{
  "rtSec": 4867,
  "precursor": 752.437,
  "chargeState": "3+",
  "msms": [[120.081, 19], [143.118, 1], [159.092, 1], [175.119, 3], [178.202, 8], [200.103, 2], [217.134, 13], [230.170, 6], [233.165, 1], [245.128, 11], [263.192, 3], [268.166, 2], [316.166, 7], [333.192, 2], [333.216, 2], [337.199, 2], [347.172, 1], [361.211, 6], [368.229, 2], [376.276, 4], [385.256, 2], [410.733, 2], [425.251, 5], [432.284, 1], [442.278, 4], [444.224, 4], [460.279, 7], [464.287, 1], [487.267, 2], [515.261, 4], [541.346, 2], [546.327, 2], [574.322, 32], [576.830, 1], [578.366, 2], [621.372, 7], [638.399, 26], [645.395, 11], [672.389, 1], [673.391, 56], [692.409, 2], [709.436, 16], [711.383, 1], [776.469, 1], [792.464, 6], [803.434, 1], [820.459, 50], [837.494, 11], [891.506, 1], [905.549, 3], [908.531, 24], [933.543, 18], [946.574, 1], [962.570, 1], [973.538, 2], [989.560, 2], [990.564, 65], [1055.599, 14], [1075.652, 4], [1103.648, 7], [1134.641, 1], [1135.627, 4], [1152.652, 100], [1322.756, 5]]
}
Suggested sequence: [+229.1629]-MVNVFLGIPFAQAPVGPLR
ID confidence: 99%
Modified residues: a TMT 6/10/11-plex tag on the N-terminus; Theoretical neutral mass: 2254.2863 Da; Share of listed intensity explained: 94%; Backbone bonds with an ion: 17 of 18; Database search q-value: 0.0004; Species: Mus musculus; Residues whose order the peaks leave open: P17-L18
Fragment annotation: 120.081: immonium F, 175.119: y1, 200.103: internal AQ, 217.134: internal PF-CO, 230.170: intact tag, 245.128: internal PF, 268.166: internal GIP, 316.166: internal PFA, 333.216: a1, 347.172: internal FAQ, 361.211: b1, 368.229: y3-NH3, 385.256: y3, 410.733: y8-NH3++, 425.251: y4-NH3, 432.284: a2, 442.278: y4, 444.224: internal PFAQ, 460.279: b2, 464.287: internal PVGPL, 515.261: internal PFAQA, 541.346: y5, 546.327: a3, 574.322: b3, 576.830: y11++, 621.372: y6-NH3, 638.399: y6, 645.395: a4, 673.391: b4, 692.409: y7-NH3, 709.436: y7, 792.464: a5, 803.434: b5-NH3, 820.459: b5, 837.494: y8, 891.506: y9-NH3, 905.549: a6, 908.531: y9, 933.543: b6, 962.570: a7, 973.538: b7-NH3, 990.564: b7, 1055.599: y10, 1075.652: a8, 1103.648: b8, 1135.627: y11-NH3, 1152.652: y11, 1322.756: y13

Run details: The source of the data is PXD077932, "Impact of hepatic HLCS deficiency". In terms of species, the sample is from Mus musculus. Recorded for this sample: run type: fraction series; material: liver; genotype: Hlcs floxed; time: 24 h fasted; tmt mix: eGFP-injected control and iCre-injected Hlcs liver knockout; fraction: 23. The sample was digested using trypsin. The instrument in this experiment was Orbitrap Fusion Lumos; ions were fragmented by HCD.